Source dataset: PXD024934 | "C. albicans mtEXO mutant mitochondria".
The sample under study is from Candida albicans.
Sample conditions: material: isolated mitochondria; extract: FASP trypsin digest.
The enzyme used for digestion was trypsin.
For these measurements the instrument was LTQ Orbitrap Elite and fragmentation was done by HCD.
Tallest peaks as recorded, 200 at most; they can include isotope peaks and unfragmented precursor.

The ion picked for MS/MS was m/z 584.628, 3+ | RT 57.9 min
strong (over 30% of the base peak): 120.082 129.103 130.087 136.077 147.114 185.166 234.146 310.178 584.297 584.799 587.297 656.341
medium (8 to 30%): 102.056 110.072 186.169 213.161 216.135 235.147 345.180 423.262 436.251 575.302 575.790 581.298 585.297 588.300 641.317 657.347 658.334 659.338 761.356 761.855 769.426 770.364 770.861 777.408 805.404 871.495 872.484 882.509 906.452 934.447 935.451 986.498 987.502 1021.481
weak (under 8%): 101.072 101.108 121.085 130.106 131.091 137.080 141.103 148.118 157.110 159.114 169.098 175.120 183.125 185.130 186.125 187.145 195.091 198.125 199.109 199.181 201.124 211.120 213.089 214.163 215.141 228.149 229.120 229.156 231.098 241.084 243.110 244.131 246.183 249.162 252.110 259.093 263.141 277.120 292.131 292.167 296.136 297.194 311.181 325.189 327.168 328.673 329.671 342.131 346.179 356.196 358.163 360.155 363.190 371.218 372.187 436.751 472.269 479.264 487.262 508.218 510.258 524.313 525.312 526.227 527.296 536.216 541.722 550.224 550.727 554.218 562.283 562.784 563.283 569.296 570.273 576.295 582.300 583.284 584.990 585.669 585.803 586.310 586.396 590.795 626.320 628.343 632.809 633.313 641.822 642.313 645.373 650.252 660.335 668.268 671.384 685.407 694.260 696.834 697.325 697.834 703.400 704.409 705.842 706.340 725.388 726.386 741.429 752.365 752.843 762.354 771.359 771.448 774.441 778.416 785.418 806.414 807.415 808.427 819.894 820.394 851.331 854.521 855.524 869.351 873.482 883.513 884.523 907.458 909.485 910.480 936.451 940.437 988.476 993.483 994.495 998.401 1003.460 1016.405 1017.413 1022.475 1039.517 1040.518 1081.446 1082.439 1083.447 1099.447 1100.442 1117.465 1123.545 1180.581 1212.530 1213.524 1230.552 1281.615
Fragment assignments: 147.114 is y1, 310.178 is y2, 423.262 is y3, 524.313 is y4, 671.384 is y5, 785.418 is y6, 986.498 is y8, 562.283 is y9++, 1180.581 is y10, 590.795 is y10++, 641.317 is y11++, 705.842 is y12++, 770.364 is y13++, 819.894 is y14++, 213.161 is b2, 129.103 is y1-H2O, 130.087 is y1-NH3, 292.167 is y2-H2O, 632.809 is y11-NH3++, 696.834 is y12-H2O++, 697.325 is y12-NH3++, 761.356 is y13-H2O++, 185.166 is a2, 296.136 is int(TGH), 358.163 is int(VEE), 101.108 is imm K, 102.056 is imm E, 110.072 is imm H, 120.082 is imm F, 136.077 is imm Y, 121.085 is imm F isotope, 130.106 is y1-H2O isotope, 131.091 is y1-NH3 isotope, 137.080 is imm Y isotope, 148.118 is y1 isotope, 186.169 is a2 isotope, 214.163 is b2 isotope, 311.181 is y2 isotope, 525.312 is y4 isotope, 562.784 is y9++ isotope, 563.283 is y9++ 2nd isotope, 633.313 is y11-NH3++ isotope, 641.822 is y11++ isotope, 706.340 is y12++ isotope, 761.855 is y13-H2O++ isotope, 762.354 is y13-H2O++ 2nd isotope, 770.861 is y13++ isotope, 771.359 is y13++ 2nd isotope, 820.394 is y14++ isotope, 987.502 is y8 isotope
Peptide matches: {"LVEETGHNSNFTLYK": "confident, 99%"}
Molecular formula: C78H118N20O26 | Theoretical neutral mass: 1750.8526 Da | Protein match: Mitochondrial transcription factor 1 (CAALFM_C202120WA, Q5ALP7) | Location: 100-114 | Precursor neutral mass: 1750.862 Da | Residues the ladder does not order: N8-S9
Probable second peptide in the scan: RAPFDAFESK, 2+, precursor 584.30. Ions: 234.146 is y2, 363.190 is y3, 472.269 is b4, 510.258 is y4, 581.298 is y5, 587.297 is b5, 658.334 is b6, 805.404 is b7, 934.447 is b8, 1021.481 is b9